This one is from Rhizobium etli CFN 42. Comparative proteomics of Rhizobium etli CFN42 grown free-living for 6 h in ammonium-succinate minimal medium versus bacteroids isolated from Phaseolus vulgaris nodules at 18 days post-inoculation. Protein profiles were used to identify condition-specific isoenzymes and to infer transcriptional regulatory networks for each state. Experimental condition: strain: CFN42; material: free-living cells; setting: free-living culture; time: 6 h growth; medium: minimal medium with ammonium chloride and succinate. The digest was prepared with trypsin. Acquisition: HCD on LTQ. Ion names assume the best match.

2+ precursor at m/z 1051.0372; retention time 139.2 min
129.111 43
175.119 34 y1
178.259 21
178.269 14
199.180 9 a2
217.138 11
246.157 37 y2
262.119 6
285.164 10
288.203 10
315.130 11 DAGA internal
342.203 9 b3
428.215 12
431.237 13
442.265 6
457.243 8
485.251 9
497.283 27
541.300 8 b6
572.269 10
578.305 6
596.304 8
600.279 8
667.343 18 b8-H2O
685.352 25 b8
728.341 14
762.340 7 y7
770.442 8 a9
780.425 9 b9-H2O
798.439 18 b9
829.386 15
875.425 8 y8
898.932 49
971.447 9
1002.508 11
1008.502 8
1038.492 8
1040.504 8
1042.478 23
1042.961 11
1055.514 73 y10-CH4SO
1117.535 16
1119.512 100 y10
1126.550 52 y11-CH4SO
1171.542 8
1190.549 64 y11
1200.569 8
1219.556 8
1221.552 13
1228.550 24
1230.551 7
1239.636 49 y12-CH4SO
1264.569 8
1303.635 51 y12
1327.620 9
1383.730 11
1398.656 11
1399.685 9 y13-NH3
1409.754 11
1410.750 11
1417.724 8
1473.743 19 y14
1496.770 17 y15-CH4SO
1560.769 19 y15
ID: LLDAGASGIIAPM[+15.9949]INSAEDAR (0.99)
PTMs: oxidation on M13
Precursor error: +3.7 ppm
Cleavages seen: 11 of 20
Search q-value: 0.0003
Source protein: Probable hydroxyacid aldolase protein (RHE_PE00326, Q2K0W7)
Taxon: Rhizobium etli
Residues whose order the peaks leave open: L1-D3, A4-A6, P12-M13, N15-D19